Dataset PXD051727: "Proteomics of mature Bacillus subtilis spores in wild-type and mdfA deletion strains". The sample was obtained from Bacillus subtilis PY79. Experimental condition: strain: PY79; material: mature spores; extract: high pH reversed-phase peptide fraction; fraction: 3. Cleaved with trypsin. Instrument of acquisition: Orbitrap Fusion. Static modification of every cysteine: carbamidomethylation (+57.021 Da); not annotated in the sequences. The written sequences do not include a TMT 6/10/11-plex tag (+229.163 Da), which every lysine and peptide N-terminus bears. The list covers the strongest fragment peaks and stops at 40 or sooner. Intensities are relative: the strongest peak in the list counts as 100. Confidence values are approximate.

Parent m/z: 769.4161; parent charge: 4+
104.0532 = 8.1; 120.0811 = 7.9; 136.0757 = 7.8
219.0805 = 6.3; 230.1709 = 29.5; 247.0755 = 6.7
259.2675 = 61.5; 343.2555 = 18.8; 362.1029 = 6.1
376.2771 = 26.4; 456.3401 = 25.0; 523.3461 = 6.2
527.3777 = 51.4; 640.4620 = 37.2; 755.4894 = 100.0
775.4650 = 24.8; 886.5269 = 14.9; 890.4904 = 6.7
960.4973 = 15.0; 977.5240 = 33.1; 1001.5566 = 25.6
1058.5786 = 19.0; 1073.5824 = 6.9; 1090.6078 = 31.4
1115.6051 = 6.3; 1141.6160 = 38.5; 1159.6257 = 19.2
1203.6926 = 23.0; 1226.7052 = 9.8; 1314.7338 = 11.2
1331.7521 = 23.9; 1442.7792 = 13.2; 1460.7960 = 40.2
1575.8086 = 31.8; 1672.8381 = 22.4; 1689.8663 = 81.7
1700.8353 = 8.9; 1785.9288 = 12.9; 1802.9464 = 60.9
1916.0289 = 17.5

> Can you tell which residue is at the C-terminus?
Residue: lysine (K).

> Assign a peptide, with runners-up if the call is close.
1. LIAIDMDGTLLNDEQLISDENRK, 0.99

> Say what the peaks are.
imm M (104.0532); internal DM-CO (219.0805); whole tag (230.1709); internal DM (247.0755); b1 (343.2555); internal DMD (362.1029); y1 (376.2771); b2 (456.3401); b3 (527.3777); b4 (640.4620); b5 (755.4894); y4 (775.4650); b6 (886.5269); y5 (890.4904); y6-NH3 (960.4973); y6 (977.5240); b7 (1001.5566); b8 (1058.5786); y7-NH3 (1073.5824); y7 (1090.6078); b9-H2O (1141.6160); b9 (1159.6257); y8 (1203.6926); y9-NH3 (1314.7338); y9 (1331.7521); y10-H2O (1442.7792); y10 (1460.7960); y11 (1575.8086); y12-NH3 (1672.8381); y12 (1689.8663); y13-NH3 (1785.9288); y13 (1802.9464); y14 (1916.0289)

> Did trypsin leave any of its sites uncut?
The peptide has 1, after R22.

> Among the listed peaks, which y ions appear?
y1, y4, y5, y6, y7, y8, y9, y10, y11, y12, y13 and y14.